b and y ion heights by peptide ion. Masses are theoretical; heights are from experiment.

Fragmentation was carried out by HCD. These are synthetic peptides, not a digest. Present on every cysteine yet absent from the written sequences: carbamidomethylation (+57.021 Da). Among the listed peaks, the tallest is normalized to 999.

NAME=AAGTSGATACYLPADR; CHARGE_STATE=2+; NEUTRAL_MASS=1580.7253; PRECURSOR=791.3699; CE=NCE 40
#M/Z rel_int Ion
143.081 306 b2
175.119 795 y1
200.103 217 b3
290.146 67 y2
301.151 155 b4
361.183 55 y3
388.183 41 b5
445.204 22 b6
458.236 999 y4
483.229 12 y8²⁺
516.241 12 b7
571.320 206 y5
617.289 7 b8
688.326 4 b9
734.383 169 y6
894.414 246 y7
965.451 241 y8
1066.499 237 y9
1137.536 81 y10
1194.557 166 y11
1281.589 165 y12
1382.637 11 y13
1439.658 23 y14

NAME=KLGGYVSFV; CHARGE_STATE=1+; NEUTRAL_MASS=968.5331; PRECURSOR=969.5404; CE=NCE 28
#M/Z rel_int Ion
265.155 39 y2
356.229 76 b4
519.293 374 b5
618.361 999 b6
705.393 504 b7
841.445 104 y8
852.461 621 b8

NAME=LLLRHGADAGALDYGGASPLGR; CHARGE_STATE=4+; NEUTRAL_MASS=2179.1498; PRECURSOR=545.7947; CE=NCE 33
#M/Z rel_int Ion
175.119 51 y1
221.642 305 y4²⁺
227.175 47 b2
232.140 67 y2
265.158 121 y5²⁺
300.677 3 y6²⁺
317.213 3 b5²⁺
329.188 3 y7²⁺
340.259 4 b3
345.224 114 y3
345.724 11 b6²⁺
357.698 6 y8²⁺
381.243 16 b7²⁺
396.900 7 b12³⁺
435.242 15 b13³⁺
438.756 118 b8²⁺
442.277 686 y4
474.275 86 b9²⁺
489.597 5 b14³⁺
496.361 40 b4
502.785 475 b10²⁺
508.604 14 b15³⁺
527.611 13 b16³⁺
529.309 445 y5
538.304 673 b11²⁺
551.290 4 b17³⁺
594.846 128 b12²⁺
600.346 104 y6
633.419 31 b5
650.346 11 b20³⁺
652.359 999 b13²⁺
657.368 216 y7
690.441 12 b6
714.389 308 y8
733.891 35 b14²⁺
761.478 19 b7
762.402 47 b15²⁺
790.913 112 b16²⁺
826.431 17 b17²⁺
876.505 45 b8
947.542 19 b9
992.480 8 y10
1004.564 17 b10
1075.601 44 b11
1188.685 9 b12
1303.712 21 b13

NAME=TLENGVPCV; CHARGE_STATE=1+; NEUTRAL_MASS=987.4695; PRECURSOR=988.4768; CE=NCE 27
#M/Z rel_int Ion
278.117 46 y2
375.170 999 y3
474.238 26 y4
515.246 48 b5
614.314 160 b6

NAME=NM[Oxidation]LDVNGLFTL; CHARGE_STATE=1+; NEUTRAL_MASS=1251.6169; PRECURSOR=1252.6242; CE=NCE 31
#M/Z rel_int Ion
262.086 999 b2
375.170 344 b3
490.197 958 b4
589.265 213 b5
760.329 261 b7
873.413 133 b8

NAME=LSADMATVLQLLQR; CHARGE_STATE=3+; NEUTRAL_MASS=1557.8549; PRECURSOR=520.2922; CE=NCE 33
#M/Z rel_int Ion
175.119 294 y1
201.123 236 b2
303.178 231 y2
387.187 70 b4
416.262 645 y3
529.346 838 y4
589.265 75 b6
657.404 999 y5
770.488 616 y6
789.381 71 b8
869.557 103 y7
970.604 105 y8

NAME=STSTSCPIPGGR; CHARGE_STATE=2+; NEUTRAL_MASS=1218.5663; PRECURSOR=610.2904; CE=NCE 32
#M/Z rel_int Ion
175.119 67 y1
189.087 176 b2
289.162 72 y3
298.679 27 y6²⁺
378.695 62 y7²⁺
386.215 858 y4
499.299 32 y5
596.352 999 y6
756.382 329 y7
843.414 408 y8
944.462 153 y9
1031.494 221 y10

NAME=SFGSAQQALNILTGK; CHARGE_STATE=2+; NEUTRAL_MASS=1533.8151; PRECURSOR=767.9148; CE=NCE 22
#M/Z rel_int Ion
147.113 65 y1
204.134 574 y2
235.108 251 b2
292.129 179 b3
305.182 999 y3
379.161 218 b4
418.266 749 y4
450.198 267 b5
531.350 234 y5
543.319 125 y10²⁺
578.257 295 b6
578.838 92 y11²⁺
622.354 144 y12²⁺
645.393 626 y6
650.865 887 y13²⁺
706.315 304 b7
724.399 128 y14²⁺
758.477 651 y7
777.353 288 b8
829.514 895 y8
890.437 213 b9
957.573 909 y9
1004.480 122 b10
1085.631 742 y10
1117.564 378 b11
1156.668 406 y11
1230.648 361 b12
1243.700 114 y12
1300.722 353 y13
1331.695 206 b13
1388.717 18 b14

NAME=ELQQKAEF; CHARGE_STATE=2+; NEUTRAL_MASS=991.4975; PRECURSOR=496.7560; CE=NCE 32
#M/Z rel_int Ion
166.086 999 y1
243.134 129 b2
295.129 44 y2
311.663 6 y5²⁺
366.166 14 y3
371.193 48 b3
375.693 43 y6²⁺
432.235 29 y7²⁺
494.261 398 y4
499.251 30 b4
622.320 277 y5
627.346 19 b5
698.383 107 b6
750.378 173 y6
827.426 102 b7
863.462 16 y7